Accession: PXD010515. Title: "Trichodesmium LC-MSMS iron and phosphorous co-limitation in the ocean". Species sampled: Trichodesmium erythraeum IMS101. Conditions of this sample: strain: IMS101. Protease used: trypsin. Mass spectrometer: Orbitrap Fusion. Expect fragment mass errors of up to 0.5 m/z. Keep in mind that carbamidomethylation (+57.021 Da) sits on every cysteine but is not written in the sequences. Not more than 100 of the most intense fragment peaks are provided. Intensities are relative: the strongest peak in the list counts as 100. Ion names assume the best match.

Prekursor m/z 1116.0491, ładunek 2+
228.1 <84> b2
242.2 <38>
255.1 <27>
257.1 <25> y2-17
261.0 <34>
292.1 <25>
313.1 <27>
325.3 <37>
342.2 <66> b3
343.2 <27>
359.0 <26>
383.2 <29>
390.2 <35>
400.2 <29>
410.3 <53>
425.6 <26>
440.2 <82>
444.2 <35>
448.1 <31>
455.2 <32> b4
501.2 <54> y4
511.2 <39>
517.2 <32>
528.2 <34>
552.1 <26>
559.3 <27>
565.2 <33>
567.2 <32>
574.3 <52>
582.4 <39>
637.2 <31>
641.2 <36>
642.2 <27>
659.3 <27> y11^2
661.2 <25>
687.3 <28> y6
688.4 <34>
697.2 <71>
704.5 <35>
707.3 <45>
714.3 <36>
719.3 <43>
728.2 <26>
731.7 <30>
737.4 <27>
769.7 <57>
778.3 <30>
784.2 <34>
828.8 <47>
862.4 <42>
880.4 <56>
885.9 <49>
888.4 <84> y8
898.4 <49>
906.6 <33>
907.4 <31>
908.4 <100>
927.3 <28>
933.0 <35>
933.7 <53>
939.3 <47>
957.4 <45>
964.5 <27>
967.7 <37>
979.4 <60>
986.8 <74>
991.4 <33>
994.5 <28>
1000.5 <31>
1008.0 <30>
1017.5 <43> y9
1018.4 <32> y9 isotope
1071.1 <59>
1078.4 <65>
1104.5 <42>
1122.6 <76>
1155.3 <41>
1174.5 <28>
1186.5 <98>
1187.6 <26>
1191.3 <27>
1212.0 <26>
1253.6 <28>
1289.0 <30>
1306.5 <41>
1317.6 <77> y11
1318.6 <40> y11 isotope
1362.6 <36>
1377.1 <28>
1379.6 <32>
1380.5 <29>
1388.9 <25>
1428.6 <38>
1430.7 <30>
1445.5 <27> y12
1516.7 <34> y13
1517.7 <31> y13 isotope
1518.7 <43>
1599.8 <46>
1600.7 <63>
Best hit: LNNILM[+15.9949]AQNWENSGENIVR
Posterior probability: 99%
Modifications: oxidation on M6 | Theoretical neutral mass: 2230.0801 Da | Bond coverage: 10 of 18 | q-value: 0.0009 | Protein: Aminoglycoside phosphotransferase domain-containing protein (Tery_0221, Q119W5) | Taxon: Trichodesmium erythraeum | Measured neutral mass: 2230.084 Da